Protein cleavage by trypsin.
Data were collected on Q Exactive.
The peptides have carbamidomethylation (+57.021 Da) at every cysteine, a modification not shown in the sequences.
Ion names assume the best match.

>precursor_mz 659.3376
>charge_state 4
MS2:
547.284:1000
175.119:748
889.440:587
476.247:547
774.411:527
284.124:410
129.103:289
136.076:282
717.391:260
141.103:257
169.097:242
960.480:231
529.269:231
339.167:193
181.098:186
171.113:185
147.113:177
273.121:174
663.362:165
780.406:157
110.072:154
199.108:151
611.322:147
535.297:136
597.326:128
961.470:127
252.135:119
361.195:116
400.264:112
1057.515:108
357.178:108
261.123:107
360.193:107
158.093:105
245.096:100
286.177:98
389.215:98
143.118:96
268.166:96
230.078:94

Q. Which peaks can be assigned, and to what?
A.
y5	547.28
y1	175.12
y9	889.44
y4	476.25
y8	774.41
internal-PAD	284.12
y7	717.39
internal-PA-CO	141.10
internal-PA	169.10
y10	960.48
y11 2+	529.27
internal-PT-H2O	181.10
b2	171.11
y2-NH3	273.12
b6	663.36
b15-H2O 2+	780.41
imm H	110.07
internal-PT	199.11
b11 2+	611.32
b5	535.30
internal-PTAS	357.18
y1-NH3	158.09
internal-PM[Oxidation]	245.10
y3	389.22
a2	143.12
internal-DGG	230.08

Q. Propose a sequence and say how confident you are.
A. IGINHQKPM[Oxidation]SVPTASPADGGLASVDR
Chance of being right: 99%

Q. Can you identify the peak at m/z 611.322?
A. That's b11 2+ at m/z 611.322, in other words the first 11 residues (IGINHQKPMSV), charge 2+.